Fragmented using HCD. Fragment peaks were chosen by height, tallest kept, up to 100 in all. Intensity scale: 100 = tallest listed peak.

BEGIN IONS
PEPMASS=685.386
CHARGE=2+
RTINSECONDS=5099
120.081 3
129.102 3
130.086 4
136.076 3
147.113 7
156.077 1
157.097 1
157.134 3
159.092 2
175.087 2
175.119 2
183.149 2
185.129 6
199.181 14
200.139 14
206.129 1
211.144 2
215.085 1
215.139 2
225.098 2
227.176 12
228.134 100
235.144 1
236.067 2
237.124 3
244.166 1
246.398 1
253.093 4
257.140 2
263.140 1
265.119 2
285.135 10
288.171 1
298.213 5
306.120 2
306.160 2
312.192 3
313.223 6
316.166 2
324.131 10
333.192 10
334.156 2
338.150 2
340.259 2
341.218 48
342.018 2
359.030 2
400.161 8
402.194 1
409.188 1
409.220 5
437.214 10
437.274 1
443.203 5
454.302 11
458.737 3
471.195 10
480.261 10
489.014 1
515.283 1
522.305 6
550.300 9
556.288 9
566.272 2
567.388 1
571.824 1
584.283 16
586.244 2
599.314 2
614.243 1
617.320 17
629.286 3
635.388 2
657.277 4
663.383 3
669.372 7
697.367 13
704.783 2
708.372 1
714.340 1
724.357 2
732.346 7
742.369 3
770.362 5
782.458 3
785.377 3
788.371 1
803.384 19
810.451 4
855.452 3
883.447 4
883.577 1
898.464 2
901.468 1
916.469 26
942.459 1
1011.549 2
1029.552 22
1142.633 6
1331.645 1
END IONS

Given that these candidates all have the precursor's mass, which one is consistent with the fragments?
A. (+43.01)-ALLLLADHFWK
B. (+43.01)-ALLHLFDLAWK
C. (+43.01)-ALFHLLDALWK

(+43.01)-ALLLLADHFWK, choice A.

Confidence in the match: very high
Interpreted peaks: 120.081 is F immonium; 129.102 is y1-H2O; 130.086 is y1-NH3; 147.113 is y1; 157.134 is int LA-CO; 159.092 is W immonium; 185.129 is int LA; 199.181 is int LL-CO; 200.139 is a2; 225.098 is int DH-CO; 227.176 is int LL; 228.134 is b2; 253.093 is int DH; 257.140 is int HF-CO; 285.135 is int HF; 298.213 is int LLA; 306.160 is int FW-CO; 313.223 is a3; 316.166 is y2-NH3; 324.131 is int ADH; 333.192 is y2; 334.156 is int FW; 340.259 is int LLL; 341.218 is b3; 400.161 is int DHF; 402.194 is y6++; 437.214 is int LADH; 454.302 is b4; 458.737 is y7++; 471.195 is int ADHF; 480.261 is y3; 515.283 is y8++; 567.388 is b5; 571.824 is y9++; 586.244 is int DHFW; 617.320 is y4; 714.340 is y5-H2O; 732.346 is y5; 785.377 is y6-H2O; 803.384 is y6; 898.464 is y7-H2O; 916.469 is y7; 1011.549 is y8-H2O; 1029.552 is y8; 1142.633 is y9